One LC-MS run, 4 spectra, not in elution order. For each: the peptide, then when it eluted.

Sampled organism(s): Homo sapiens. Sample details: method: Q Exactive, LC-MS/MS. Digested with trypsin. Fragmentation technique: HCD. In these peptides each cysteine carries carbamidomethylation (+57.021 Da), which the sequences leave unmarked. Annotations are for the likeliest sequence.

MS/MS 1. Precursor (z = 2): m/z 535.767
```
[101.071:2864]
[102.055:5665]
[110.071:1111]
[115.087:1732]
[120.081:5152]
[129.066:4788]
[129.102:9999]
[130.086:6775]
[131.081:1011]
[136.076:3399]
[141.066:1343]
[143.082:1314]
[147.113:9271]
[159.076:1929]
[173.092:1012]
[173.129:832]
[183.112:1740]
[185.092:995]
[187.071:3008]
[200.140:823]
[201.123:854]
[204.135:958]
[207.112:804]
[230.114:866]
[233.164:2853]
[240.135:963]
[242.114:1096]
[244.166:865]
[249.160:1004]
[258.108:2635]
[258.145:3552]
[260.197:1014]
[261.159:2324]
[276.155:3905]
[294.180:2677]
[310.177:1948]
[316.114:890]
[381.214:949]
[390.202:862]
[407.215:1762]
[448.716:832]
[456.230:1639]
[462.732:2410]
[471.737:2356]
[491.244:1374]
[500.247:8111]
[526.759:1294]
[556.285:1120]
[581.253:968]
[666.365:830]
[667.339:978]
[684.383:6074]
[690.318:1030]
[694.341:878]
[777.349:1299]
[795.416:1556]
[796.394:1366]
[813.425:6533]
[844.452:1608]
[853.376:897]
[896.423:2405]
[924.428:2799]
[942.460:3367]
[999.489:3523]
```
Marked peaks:
a2	101.07
Imm-E	102.06
Imm-F	120.08
b2	129.07
y1-H2O	129.10
y1-NH3	130.09
y1	147.11
internal GE-CO	159.08
internal GE	187.07
a3	230.11
b3	258.11
y2	294.18
internal GEE	316.11
y3	381.21
y6(2+)	407.22
y7-H2O(2+)	462.73
y7(2+)	471.74
y8-H2O(2+)	491.24
y8(2+)	500.25
precursor-H2O(2+)	526.76
y5-H2O	666.37
y5	684.38
b6	690.32
b7	777.35
y6-H2O	795.42
y6-NH3	796.39
y6	813.43
a8	896.42
b8	924.43
y7	942.46
y8	999.49
Best hit: AGEEFRSFK - almost certain, 99%
Eluted at 13.9 min

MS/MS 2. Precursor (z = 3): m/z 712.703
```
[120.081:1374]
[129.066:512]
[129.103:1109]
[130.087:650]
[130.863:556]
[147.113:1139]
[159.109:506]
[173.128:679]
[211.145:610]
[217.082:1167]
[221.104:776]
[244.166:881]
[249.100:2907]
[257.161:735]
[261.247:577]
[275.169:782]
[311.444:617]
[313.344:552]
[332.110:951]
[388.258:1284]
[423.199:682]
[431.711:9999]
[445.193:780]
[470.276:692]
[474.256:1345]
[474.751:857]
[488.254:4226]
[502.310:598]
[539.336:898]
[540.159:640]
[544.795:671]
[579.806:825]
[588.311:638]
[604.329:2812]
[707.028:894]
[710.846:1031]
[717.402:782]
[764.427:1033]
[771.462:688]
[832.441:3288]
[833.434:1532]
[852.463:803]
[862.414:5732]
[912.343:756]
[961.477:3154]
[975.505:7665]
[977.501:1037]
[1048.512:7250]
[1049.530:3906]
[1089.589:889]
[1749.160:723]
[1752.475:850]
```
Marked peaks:
y1-H2O	129.10
y1-NH3	130.09
y1	147.11
internal SE	217.08
a2	221.10
b2	249.10
y2-H2O	257.16
y2	275.17
internal SED	332.11
y3	388.26
b7-NH3(2+)	423.20
b7(2+)	431.71
internal ISED	445.19
b8(2+)	488.25
b9(2+)	544.80
b10(2+)	588.31
y5	604.33
precursor-NH3(3+)	707.03
y7	832.44
b7	862.41
y8	961.48
b8	975.51
y9	1048.51
Best hit: (pyro)-QHQTRLDIISEDISELQK - almost certain, 99%
Eluted at 156.9 min

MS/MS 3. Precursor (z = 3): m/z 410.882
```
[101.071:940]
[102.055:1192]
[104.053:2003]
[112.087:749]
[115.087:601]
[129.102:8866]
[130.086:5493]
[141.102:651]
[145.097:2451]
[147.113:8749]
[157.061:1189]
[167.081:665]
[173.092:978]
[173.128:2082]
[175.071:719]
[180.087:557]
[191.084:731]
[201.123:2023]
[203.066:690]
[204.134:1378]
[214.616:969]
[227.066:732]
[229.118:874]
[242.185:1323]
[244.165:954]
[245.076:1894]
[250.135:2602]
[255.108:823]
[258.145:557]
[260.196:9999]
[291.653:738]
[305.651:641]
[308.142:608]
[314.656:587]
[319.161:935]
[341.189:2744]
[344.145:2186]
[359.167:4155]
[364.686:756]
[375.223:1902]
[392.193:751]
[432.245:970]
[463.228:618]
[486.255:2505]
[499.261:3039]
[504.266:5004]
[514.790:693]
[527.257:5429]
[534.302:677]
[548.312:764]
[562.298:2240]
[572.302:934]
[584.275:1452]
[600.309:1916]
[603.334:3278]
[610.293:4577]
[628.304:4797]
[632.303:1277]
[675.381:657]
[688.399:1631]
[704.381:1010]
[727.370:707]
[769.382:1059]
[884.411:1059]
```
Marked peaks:
Imm-E	102.06
Imm-R-NH3	112.09
y1-H2O	129.10
y1-NH3	130.09
internal AT-CO	145.10
y1	147.11
internal AT	173.09
internal TV-CO	173.13
a2	175.07
b3(2+)	180.09
internal TV	201.12
b2	203.07
internal ED-H2O	227.07
internal VE	229.12
y2-H2O	242.19
internal ED	245.08
y2	260.20
b6-H2O(2+)	305.65
b6(2+)	314.66
internal VED	344.15
b3	359.17
y3	375.22
y4-H2O	486.26
a5	499.26
y4	504.27
y9(2+)	514.79
b5	527.26
y10(2+)	572.30
a6	600.31
y5	603.33
b6-H2O	610.29
b6	628.30
y6	704.38
b7	727.37
Best hit: SDRPATVEDLK - almost certain, 99%
Eluted at 10.3 min

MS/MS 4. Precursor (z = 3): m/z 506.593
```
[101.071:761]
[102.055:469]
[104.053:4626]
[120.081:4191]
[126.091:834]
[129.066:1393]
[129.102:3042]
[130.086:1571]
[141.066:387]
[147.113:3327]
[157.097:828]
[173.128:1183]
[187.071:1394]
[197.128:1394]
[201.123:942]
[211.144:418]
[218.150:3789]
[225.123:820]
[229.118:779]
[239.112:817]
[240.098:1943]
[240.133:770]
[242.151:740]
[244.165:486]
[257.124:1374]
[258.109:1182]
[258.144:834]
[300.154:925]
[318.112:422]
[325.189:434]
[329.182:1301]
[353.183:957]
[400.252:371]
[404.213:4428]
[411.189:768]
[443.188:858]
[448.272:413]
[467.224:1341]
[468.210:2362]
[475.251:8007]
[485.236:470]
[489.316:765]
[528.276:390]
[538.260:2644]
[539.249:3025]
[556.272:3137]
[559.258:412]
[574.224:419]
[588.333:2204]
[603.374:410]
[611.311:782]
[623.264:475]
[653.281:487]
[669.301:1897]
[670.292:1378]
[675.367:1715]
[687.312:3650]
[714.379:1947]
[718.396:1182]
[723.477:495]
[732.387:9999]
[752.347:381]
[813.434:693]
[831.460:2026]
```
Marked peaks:
a1	101.07
Imm-E	102.06
Imm-M	104.05
internal AG	129.07
y1-H2O	129.10
y1-NH3	130.09
y1	147.11
internal VG	157.10
internal DA	187.07
y2-NH3	201.12
y2	218.15
internal ID	229.12
b2-H2O	239.11
b2-NH3	240.10
internal GSL-H2O	240.13
internal QI	242.15
b2	257.12
internal AGE	258.11
internal GSL	258.14
internal IDA	300.15
internal DAM	318.11
y3-H2O	329.18
b3-NH3	353.18
y4	404.21
b4-H2O	467.22
b4-NH3	468.21
y5	475.25
b4	485.24
a5	528.28
b5-H2O	538.26
b5-NH3	539.25
b5	556.27
y6	588.33
b6-H2O	669.30
b6-NH3	670.29
y7	675.37
b6	687.31
y8-H2O	714.38
y8	732.39
y9	831.46
Best hit: QQIDAMVGSLAGEAK - almost certain, 99%
Eluted at 109.0 min